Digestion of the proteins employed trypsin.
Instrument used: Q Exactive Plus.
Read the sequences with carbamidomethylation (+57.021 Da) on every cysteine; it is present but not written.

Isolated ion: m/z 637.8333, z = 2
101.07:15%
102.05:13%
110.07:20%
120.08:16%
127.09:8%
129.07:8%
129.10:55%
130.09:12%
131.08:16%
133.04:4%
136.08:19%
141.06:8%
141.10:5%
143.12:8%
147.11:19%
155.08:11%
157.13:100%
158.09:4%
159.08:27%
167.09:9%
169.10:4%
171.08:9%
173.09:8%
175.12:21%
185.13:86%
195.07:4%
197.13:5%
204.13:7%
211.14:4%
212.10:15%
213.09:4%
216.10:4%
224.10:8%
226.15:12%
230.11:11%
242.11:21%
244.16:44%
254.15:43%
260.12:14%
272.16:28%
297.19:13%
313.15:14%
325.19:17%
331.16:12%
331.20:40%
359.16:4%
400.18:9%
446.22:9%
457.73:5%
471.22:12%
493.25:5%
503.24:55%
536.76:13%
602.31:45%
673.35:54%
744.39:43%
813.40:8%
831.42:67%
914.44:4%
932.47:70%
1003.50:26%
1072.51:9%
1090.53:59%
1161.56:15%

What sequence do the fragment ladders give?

Precursor neutral mass is 1273.652 Da (m/z 637.8333, charge state 2+).

y fragments, read from the C-terminus, starting with one water and one proton (19.018):
y1 147.11: +128.09 = K
y2 244.16: +97.05 = P
y3 331.20: +87.04 = S
y4 446.22: +115.02 = D
y5 503.24: +57.02 = G
y? 744.39: +241.15 = a gap (could be L/I + Q, in either order)
y? 831.42: +87.03 = S
y? 932.47: +101.05 = T
y? 1003.50: +71.03 = A
y? 1090.53: +87.03 = S
y? 1161.56: +71.03 = A
How far from the last y ion to MH+? 113.10 = L/I

b ladder as read from the N-terminus, with a proton (1.007) as the base:
b2 185.13: +184.12 = a gap (could be A + L/I, in either order)
b3 272.16: +87.03 = S
b? 602.31: +330.15 = residues not identified by this step
b? 673.35: +71.04 = A

Between the cleavages of b 602.31 and y 744.39, by the precursor mass: 71.03 = A
Between the cleavages of b 673.35 and y 503.24, by the precursor mass: 99.08 = V

Spectrum assigned to LASATSAAVGDSPK (calc. 1273.651 Da). The steps do not tell L from I, so the letters chosen there are not shown by the ladders.

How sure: near certain
Peak identities: 147.11 y1 | 244.16 y2 | 331.20 y3 | 446.22 y4 | 503.24 y5 | 744.39 y8 | 831.42 y9 | 932.47 y10 | 1003.50 y11 | 1090.53 y12 | 1161.56 y13 | 185.13 b2 | 272.16 b3 | 602.31 b7 | 673.35 b8 | 129.10 y1-H2O | 130.09 y1-NH3 | 226.15 y2-H2O | 457.73 y10-H2O++ | 493.25 y11-H2O++ | 536.76 y12-H2O++ | 254.15 b3-H2O | 325.19 b4-H2O | 157.13 a2 | 131.08 internal AS-CO | 141.06 internal AS-H2O | 155.08 internal AT-H2O | 159.08 internal AS | 173.09 internal AT | 212.10 internal ASA-H2O | 230.11 internal ASA | 242.11 internal SAT-H2O | 260.12 internal SAT | 331.16 internal ASAT | 359.16 internal VGDS